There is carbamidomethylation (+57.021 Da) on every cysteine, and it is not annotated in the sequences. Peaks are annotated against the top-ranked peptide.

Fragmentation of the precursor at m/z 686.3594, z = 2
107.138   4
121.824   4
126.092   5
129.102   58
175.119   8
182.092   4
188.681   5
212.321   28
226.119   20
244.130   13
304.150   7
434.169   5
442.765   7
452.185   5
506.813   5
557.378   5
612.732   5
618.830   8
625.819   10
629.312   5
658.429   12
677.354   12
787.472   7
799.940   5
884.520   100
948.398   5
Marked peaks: immonium K(ac)-NH3 at 126.09 | y(1) at 175.12 | internal-DK at 244.13 | y(7) 2+ at 442.77 | y(8) 2+ at 506.81 | y(4) at 557.38 | y(5) at 658.43 | precursor-H2O 2+ at 677.35 | y(6) at 787.47 | y(7) at 884.52
Likeliest peptide: EDDKPETVIK(+42.01)R
Estimated confidence: confident, 99%
Could also be: none found
Chemical formula: C58H98N16O22
Explained intensity: 50%
Bond coverage: 6 of 10
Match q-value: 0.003
Protein: GTP:AMP phosphotransferase AK3, mitochondrial (AK3, Q9UIJ7)
Organism: Homo sapiens
Measured neutral mass: 1370.704 Da

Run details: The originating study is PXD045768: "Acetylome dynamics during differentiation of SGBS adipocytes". The material is from Homo sapiens. Protease used: trypsin. Measured on Q Exactive HF.